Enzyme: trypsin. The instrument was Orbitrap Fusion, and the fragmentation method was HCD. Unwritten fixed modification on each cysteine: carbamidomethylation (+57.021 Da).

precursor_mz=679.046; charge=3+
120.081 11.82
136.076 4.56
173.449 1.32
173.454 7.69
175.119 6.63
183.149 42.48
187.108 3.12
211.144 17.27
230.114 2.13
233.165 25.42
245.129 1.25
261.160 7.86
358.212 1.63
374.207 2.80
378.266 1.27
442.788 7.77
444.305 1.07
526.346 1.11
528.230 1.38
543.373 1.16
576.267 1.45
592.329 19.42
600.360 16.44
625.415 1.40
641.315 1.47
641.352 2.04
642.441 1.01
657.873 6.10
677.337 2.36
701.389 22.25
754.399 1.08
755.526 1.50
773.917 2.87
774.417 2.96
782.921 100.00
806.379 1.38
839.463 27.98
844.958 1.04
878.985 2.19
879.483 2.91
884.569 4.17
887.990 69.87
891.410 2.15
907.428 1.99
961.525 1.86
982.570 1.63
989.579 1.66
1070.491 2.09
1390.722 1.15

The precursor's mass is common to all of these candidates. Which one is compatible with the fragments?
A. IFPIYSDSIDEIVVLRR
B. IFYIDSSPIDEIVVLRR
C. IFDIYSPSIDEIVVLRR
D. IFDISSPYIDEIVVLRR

Option A: IFPIYSDSIDEIVVLRR.

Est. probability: 99%
Peak identities: 175.119 y(1), 444.305 y(3), 543.373 y(4), 642.441 y(5), 755.526 y(6), 378.266 y(6)^2, 884.569 y(7), 442.788 y(7)^2, 600.360 y(10)^2, 657.873 y(11)^2, 701.389 y(12)^2, 782.921 y(13)^2, 839.463 y(14)^2, 887.990 y(15)^2, 592.329 y(15)^3, 961.525 y(16)^2, 641.352 y(16)^3, 261.160 b(2), 358.212 b(3), 526.346 y(4)-17, 625.415 y(5)-17, 982.570 y(8)-17, 773.917 y(13)-18^2, 878.985 y(15)-18^2, 879.483 y(15)-17^2, 233.165 a(2), 183.149 internal PI-28, 211.144 internal PI, 245.129 internal FP, 374.207 internal PIY, 576.267 internal PIYSD, 120.081 imm(F), 136.076 imm(Y), 774.417 y(13)-18^2 isotope